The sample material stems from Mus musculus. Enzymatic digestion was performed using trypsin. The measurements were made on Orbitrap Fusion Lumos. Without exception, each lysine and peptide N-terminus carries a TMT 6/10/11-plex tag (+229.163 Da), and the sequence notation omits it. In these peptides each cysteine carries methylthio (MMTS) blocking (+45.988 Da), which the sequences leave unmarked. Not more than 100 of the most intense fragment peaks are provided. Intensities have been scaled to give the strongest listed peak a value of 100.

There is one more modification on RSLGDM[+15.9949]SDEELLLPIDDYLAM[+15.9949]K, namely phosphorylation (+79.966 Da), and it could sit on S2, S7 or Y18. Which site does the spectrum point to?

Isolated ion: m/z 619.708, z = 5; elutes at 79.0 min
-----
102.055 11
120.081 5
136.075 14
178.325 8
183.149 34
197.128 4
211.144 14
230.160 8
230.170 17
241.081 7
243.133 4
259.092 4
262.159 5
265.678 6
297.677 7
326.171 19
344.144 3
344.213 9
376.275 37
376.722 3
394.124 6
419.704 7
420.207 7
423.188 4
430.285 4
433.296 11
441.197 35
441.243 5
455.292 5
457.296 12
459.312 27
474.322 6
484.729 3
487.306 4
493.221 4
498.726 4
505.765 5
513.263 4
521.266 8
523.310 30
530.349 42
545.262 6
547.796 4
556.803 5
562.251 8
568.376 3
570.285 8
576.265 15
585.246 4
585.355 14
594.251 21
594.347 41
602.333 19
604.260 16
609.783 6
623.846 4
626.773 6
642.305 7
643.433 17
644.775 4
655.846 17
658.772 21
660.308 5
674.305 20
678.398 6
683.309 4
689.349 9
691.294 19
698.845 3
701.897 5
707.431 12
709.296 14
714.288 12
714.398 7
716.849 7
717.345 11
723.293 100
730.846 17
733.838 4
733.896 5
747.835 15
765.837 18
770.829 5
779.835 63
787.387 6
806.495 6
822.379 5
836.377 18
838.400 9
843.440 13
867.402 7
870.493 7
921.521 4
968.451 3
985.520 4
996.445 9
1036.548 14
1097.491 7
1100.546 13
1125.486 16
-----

Evidence: b5 2+ at 419.704, b6 2+ at 493.221 and b5 at 838.400. Fits S2. Does not fit S7. When tested against b9 2+ at 658.772, b10 2+ at 723.293 and b11 2+ at 779.835, the placement at S2 holds and the placement at Y18 does not. Position of the modification: S2. Written out: RS[+79.9663]LGDM[+15.9949]SDEELLLPIDDYLAM[+15.9949]K.

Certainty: almost certain
Peaks accounted for: imm. E (102.055), imm. Y (136.075), int. LP-CO (183.149), int. LP (211.144), y2-CH4SO 2+ (230.160), cleaved tag (230.170), int. EE-H2O (241.081), int. EL (243.133), int. EE (259.092), y2 2+ (262.159), y3-CH4SO 2+ (265.678), y3 2+ (297.677), int. PID (326.171), int. IDD (344.144), y1 (376.275), int. DDY (394.124), b5 2+ (419.704), int. PIDD (441.197), b2-H3PO4 (455.292), y2-CH4SO (459.312), b6 2+ (493.221), y2 (523.310), y3-CH4SO (530.349), b8-H3PO4 2+ (545.262), b3-H3PO4 (568.376), b8-H2O 2+ (585.246), b8 2+ (594.251), y3 (594.347), int. PIDDY (604.260), b9-H3PO4 2+ (609.783), y9-CH4SO 2+ (623.846), y4-CH4SO (643.433), y9 2+ (655.846), b9 2+ (658.772), b10-H3PO4 2+ (674.305), y4 (707.431), b10-H2O 2+ (714.288), int. PIDDYL (717.345), b10 2+ (723.293), b11-H3PO4 2+ (730.846), b11-H2O 2+ (770.829), b11 2+ (779.835), b12-H3PO4 2+ (787.387), y5-CH4SO (806.495), b12 2+ (836.377), b5 (838.400), y5 (870.493), y6-CH4SO (921.521), y6 (985.520), y7-CH4SO (1036.548), y7 (1100.546)